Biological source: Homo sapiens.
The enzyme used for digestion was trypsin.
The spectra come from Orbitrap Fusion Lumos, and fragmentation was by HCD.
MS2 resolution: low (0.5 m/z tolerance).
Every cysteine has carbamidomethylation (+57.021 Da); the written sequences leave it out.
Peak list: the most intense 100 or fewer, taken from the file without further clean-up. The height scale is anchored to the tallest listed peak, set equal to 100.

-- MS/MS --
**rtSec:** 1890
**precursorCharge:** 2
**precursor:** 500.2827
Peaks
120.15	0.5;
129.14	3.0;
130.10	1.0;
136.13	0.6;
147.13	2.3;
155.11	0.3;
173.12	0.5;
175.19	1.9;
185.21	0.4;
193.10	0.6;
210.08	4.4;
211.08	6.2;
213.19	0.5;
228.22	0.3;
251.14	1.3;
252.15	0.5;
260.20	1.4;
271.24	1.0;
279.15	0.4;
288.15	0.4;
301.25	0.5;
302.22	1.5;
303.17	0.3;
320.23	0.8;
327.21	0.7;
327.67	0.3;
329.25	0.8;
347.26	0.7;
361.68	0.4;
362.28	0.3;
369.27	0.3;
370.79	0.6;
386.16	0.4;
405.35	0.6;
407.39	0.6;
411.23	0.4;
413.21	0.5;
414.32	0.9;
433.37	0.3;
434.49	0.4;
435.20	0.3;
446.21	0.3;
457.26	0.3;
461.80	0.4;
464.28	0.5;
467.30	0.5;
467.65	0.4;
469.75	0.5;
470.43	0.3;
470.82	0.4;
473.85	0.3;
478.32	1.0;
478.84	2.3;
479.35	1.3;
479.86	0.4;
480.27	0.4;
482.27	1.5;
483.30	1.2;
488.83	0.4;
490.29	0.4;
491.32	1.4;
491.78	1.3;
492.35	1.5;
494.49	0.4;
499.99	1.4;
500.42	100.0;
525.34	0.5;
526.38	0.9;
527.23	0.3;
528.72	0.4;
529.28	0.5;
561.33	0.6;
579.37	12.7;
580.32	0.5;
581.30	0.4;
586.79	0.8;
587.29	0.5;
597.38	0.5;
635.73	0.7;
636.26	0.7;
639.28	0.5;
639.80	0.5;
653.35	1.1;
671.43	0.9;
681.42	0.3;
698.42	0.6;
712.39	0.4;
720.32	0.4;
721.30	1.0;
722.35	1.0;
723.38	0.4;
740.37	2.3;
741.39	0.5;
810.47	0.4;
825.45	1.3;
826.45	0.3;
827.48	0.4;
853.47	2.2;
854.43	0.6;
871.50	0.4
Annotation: 147.13 y1 +K, 260.20 y2 +L, 347.26 y3 +S, 671.43 y6 +PVQ, 827.48 y7 +R, 173.12 b1 +(+43.01)-E, 525.34 b4 +RPV, 653.35 b5 +Q, 740.37 b6 +S, 853.47 b7 +L, 129.14 y1-H2O, 457.26 y4-H2O, 810.47 y7-NH3, 722.35 b6-H2O, 301.25 a2, 825.45 a7, 491.32 parent-H2O(2+), 741.39 b6 13C, 854.43 b7 13C
Best hit: (+43.01)-ERPVQSLK (confidence 0.70)